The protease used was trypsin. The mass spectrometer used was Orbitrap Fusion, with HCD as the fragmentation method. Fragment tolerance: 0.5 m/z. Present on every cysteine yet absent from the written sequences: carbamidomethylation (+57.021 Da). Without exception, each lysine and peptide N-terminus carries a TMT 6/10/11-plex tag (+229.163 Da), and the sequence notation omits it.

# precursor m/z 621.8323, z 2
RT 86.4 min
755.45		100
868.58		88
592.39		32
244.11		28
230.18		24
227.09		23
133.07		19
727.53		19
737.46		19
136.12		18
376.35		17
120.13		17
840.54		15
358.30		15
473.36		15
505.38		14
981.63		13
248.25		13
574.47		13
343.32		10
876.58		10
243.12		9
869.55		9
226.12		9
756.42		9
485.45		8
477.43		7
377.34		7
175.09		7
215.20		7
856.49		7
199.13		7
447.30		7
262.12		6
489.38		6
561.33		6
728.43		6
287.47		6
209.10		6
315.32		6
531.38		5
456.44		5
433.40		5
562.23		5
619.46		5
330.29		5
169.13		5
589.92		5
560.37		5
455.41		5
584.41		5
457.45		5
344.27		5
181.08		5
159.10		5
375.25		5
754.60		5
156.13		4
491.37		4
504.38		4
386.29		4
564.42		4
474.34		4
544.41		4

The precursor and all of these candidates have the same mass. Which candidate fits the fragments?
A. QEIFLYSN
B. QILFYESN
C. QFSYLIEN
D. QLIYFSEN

C fits best.

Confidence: 99%
Annotation:
y(1) +N 133.07
y(2) +E 262.12
y(3) +I 375.25
b(1) +Q 358.30
b(2) +F 505.38
b(3) +S 592.39
b(4) +Y 755.45
b(5) +L 868.58
b(6) +I 981.63
y(2)-H2O 244.11
b(3)-H2O 574.47
b(4)-H2O 737.46
a(1) 330.29
a(2) 477.43
a(3) 564.42
a(5) 840.54
imm(F) 120.13
imm(Y) 136.12
b(4) iso1 756.42
b(5) iso1 869.55